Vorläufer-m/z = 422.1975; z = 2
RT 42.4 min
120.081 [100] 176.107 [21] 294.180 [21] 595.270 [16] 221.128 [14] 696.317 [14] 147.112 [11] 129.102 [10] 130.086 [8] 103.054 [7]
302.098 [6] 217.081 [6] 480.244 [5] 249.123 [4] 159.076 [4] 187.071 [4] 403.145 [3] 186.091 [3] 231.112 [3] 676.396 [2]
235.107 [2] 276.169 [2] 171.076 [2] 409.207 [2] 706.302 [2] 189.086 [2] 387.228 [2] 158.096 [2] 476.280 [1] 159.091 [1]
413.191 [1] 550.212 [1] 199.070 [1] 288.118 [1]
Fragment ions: 120.081 [imm(F)], 129.102 [y1-H2O], 130.086 [y1-NH3], 147.112 [y1], 159.076 [int(DA-CO)], 187.071 [int(DA)], 189.086 [int(TD-CO)], 199.070 [int(TD-H2O)], 217.081 [int(TD)], 221.128 [a2], 231.112 [b2-H2O], 249.123 [b2], 276.169 [y2-H2O], 288.118 [int(TDA)], 294.180 [y2], 302.098 [int(DAD)], 403.145 [int(TDAD)], 409.207 [y3], 413.191 [prec-H2O^2+], 480.244 [y4], 550.212 [b5], 595.270 [y5], 696.317 [y6]
Candidates: {"FTDADFK": 0.99}
Elemental formula: C39H54N8O13
Theoretical neutral mass: 842.3810 Da
Error: -0.7 ppm
Matched intensity: 84%
Measured neutral mass: 842.380 Da
Residues whose order the peaks leave open: none

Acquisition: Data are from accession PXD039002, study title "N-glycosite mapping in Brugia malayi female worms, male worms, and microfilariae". Species sampled: Brugia malayi. Sample details: material: whole worms; time: adult female; treatment: PNGase F deglycosylation in 18O water; extract: total tryptic peptides (no enrichment). Proteins were proteolysed with trypsin. Recorded with HCD fragmentation (instrument: Q Exactive).